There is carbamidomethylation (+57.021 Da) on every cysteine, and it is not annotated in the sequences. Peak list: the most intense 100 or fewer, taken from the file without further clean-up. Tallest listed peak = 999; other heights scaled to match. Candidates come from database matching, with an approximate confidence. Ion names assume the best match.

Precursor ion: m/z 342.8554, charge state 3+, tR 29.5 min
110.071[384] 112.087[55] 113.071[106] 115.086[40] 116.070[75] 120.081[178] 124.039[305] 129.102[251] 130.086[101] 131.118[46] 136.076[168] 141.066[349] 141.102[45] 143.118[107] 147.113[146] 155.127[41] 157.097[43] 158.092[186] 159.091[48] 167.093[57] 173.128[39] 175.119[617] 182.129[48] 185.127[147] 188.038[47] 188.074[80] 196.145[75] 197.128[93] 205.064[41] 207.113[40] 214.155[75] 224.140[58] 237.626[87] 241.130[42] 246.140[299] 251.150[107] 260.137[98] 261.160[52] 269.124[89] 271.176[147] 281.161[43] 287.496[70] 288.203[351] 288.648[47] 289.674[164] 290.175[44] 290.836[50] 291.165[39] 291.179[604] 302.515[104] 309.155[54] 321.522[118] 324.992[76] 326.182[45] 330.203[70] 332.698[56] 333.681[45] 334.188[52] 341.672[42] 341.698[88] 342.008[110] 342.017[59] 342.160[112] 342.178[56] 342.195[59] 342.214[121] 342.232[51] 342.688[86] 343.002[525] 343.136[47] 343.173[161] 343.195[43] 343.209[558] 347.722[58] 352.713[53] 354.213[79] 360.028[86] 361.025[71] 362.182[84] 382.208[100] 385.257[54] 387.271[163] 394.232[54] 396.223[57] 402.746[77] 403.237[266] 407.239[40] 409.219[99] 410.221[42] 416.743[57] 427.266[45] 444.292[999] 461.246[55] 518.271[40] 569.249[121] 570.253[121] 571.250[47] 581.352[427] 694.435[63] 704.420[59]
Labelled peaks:
110.07: immonium H
112.09: immonium R-17
141.07: b2-64
158.09: y1-17
175.12: y1
205.06: b2
269.12: b3-64
271.18: y2-17
288.20: y2
291.18: y5(2+)
321.52: precursor-64(3+)
347.72: y6(2+)
382.21: b4-64
387.27: y3
403.24: y7-17(2+)
407.24: internal LHGV
427.27: y4-17
444.29: y4
581.35: y5
694.44: y6
Top candidate: GM(ox)QLHGVLR - almost certain
Chemical formula: C43H75N15O12S; Precursor mass error: +0.3 ppm; Share of listed intensity explained: 41%; Bond coverage: 7 of 8; Protein match: Extended synaptotagmin-1 (ESYT1, Q9BSJ8); Position in protein: 236-244

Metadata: The material is from Homo sapiens. Sample conditions: clinical group: histologically normal; time: adult; material: B cells; extract: SDS-PAGE gel protein fractionation; method: gel fractionation, LTQ Orbitrap Elite; fraction: 04. Digestion of the proteins employed trypsin. Frag. method: HCD.